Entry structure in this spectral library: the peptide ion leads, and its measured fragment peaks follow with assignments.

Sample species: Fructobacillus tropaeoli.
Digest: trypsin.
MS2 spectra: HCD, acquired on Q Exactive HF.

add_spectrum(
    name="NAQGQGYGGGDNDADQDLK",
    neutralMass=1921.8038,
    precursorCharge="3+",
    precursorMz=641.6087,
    peakList=[(84.045,38,"immonium Q-NH3"),(84.081,15,"immonium K-NH3"),(86.097,17,"immonium L/I"),(87.056,30,"a1"),(88.040,39,"immonium D"),(89.071,6),(101.071,76,"immonium Q"),(102.055,11),(115.050,12,"int(GG)"),(127.049,8),(129.066,9),(129.102,12,"y1-H2O"),(130.086,16,"y1-NH3"),(136.076,100,"immonium Y"),(141.066,7),(147.113,33,"y1"),(155.082,7),(158.093,32,"a2"),(169.060,6,"b2-NH3"),(172.071,8,"int(GGG)"),(173.055,5,"int(GD)"),(173.091,10),(183.076,15),(186.087,34,"b2"),(193.097,15),(200.102,11,"int(AQ)"),(201.087,15),(202.083,4,"int(DN-CO)"),(203.114,7),(213.891,48),(230.077,11,"int(DN)"),(243.108,5,"int(GQG)"),(244.092,7,"int(DQ)"),(249.160,12),(257.124,5,"int(AQG)"),(260.197,34,"y2"),(262.140,5),(269.124,4),(275.171,5),(277.153,5),(287.098,12,"int(GDN)"),(296.132,6,"b3-H2O"),(297.119,10,"b3-NH3"),(303.719,9),(312.119,10),(314.148,22,"b3"),(328.160,8),(354.141,10,"b4-NH3"),(359.120,9,"int(DQD)"),(371.167,8,"b4"),(375.222,10,"y3"),(388.194,5),(430.153,6),(486.253,7,"y4-NH3"),(503.281,11,"y4"),(522.195,6),(539.221,10,"b6-NH3"),(556.250,9,"b6"),(589.293,5),(590.298,7),(618.308,16,"y5"),(689.346,21,"y6"),(754.291,5),(804.382,5,"y7")]
)
Confidence: firm, 99%

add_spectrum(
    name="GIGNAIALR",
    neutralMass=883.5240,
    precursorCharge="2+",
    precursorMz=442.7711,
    peakList=[(69.070,3),(70.066,10),(72.081,8),(75.056,12),(84.045,6),(84.081,7),(86.097,80,"immonium L/I"),(87.056,3,"immonium N"),(101.071,2),(102.055,6),(110.072,4),(115.087,2),(120.081,3),(127.050,3),(129.102,8),(130.086,3),(136.076,6),(143.118,100,"a2"),(143.129,2),(147.113,6),(155.045,1),(157.134,3,"int(AI-CO)"),(158.092,4,"y1-NH3"),(159.091,3),(169.061,2),(169.134,3),(170.059,2),(171.113,17,"b2"),(172.071,5,"int(GN)"),(175.119,17,"y1"),(185.128,3,"int(AI)"),(185.165,5),(186.087,2,"int(NA)"),(193.097,2),(197.128,8),(199.108,2),(213.159,2),(221.085,1),(228.133,4,"b3"),(239.096,4),(243.108,4,"int(GNA)"),(260.196,6),(271.176,2,"y2-NH3"),(283.103,3),(288.203,4,"y2"),(297.155,3),(298.102,2),(303.719,4),(303.760,2),(310.212,3),(311.171,6),(314.143,2),(325.149,2,"b4-NH3"),(342.213,3,"y3-NH3"),(359.238,17,"y3"),(365.180,2),(368.191,3),(413.212,1,"b5"),(456.318,10),(472.324,16,"y4"),(543.362,10,"y5"),(657.406,4,"y6"),(697.396,3,"y7-NH3"),(714.424,23,"y7")]
)
Confidence: firm, 99%